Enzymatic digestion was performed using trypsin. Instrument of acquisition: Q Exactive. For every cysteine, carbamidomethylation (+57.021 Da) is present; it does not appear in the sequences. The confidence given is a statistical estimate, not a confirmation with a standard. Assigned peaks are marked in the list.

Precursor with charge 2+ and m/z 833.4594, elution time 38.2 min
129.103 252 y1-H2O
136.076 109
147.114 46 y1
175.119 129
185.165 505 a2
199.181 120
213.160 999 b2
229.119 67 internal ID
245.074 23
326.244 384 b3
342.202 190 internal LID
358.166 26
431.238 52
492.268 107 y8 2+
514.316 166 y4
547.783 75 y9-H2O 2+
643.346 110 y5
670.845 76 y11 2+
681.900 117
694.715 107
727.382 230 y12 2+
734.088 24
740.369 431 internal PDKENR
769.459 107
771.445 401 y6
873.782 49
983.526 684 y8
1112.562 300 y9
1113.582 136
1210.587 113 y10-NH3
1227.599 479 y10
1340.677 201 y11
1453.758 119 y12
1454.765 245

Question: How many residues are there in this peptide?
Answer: 14 residues in total.

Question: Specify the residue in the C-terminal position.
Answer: It is lysine (K).

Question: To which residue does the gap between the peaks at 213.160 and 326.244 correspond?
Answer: The spacing comes out at 113.084. That corresponds to leucine or isoleucine (L/I), residue mass 113.084.

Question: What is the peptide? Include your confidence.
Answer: {"IVLIDEPDKENRPK": 0.99}

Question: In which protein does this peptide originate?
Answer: (thale cress) hypothetical protein (AT9943_LOCUS21360, A0A7G2FID9), residues 206 to 219 (not unique: other genes encoding it, 3).

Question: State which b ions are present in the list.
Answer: b2 and b3.